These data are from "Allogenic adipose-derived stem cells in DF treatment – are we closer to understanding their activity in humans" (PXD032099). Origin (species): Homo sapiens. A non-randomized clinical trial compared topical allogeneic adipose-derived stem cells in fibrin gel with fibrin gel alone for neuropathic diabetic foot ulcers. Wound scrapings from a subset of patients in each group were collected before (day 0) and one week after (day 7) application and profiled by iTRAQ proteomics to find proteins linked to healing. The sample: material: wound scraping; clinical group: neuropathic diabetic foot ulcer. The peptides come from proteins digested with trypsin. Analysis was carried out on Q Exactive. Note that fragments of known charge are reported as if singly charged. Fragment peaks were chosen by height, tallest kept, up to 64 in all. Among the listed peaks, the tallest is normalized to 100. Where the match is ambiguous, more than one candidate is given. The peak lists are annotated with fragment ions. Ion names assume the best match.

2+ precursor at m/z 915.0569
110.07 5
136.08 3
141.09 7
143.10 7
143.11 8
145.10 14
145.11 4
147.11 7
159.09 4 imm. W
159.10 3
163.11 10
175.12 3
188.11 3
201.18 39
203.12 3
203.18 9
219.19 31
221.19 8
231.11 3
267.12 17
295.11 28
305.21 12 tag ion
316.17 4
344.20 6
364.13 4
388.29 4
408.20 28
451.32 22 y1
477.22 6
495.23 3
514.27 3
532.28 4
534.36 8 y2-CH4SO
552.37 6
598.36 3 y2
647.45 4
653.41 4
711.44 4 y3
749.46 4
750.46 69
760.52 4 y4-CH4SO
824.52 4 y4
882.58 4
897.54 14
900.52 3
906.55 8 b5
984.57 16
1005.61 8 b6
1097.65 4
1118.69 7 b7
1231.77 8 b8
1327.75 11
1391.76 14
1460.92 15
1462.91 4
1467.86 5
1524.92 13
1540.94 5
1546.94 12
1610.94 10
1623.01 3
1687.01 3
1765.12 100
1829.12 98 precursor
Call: (+304.21)-KLSSWVLLM(+15.99)K(+304.21)
Probability correct: 35%
Lower-ranked matches: K(+304.21)LSSWVLLM(+15.99)K(+304.21), probability 25%
The fragments leave the site open.